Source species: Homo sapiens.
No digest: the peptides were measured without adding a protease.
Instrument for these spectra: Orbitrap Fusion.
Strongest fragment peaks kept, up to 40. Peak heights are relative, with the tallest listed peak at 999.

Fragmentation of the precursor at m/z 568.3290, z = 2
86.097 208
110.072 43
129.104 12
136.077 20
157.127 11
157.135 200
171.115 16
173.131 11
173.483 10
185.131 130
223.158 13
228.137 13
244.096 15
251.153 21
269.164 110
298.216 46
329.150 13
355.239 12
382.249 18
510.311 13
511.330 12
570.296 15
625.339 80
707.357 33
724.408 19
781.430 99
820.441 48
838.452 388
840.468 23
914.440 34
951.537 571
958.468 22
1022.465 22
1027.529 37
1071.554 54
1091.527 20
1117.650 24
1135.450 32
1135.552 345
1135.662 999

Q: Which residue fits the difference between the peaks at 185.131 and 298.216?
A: A gap of 113.085 fits leucine or isoleucine (L/I), residue mass 113.084.

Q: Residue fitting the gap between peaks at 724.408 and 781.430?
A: The separation is 57.022, consistent with glycine (G) at residue mass 57.021.

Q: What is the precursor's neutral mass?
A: By the relation M = (m/z − 1.00728) × 2, M is 1134.643 Da.

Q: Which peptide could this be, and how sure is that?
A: AILGGVDQIHI
Assignment confidence: confident
Other candidates: none in contention

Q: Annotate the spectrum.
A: 86.097 -> imm. L/I | 110.072 -> imm. H | 157.135 -> a2 | 171.115 -> LG internal | 185.131 -> b2 | 228.137 -> LGG internal | 244.096 -> DQ internal | 251.153 -> y2-H2O | 269.164 -> y2 | 298.216 -> b3 | 329.150 -> GGVD internal | 355.239 -> b4 | 382.249 -> y3 | 510.311 -> y4 | 511.330 -> b6 | 625.339 -> y5 | 724.408 -> y6 | 781.430 -> y7 | 820.441 -> y8-H2O | 838.452 -> y8 | 951.537 -> y9 | 1135.662 -> precursor

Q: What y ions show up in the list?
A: y2, y3, y4, y5, y6, y7, y8 and y9.

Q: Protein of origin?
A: RNA 2'-O-methyltransferase FBLL1 (FBLL1, A6NHQ2), residues 159 to 169 (shared; other genes: 1).

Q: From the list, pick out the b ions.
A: b2, b3, b4 and b6.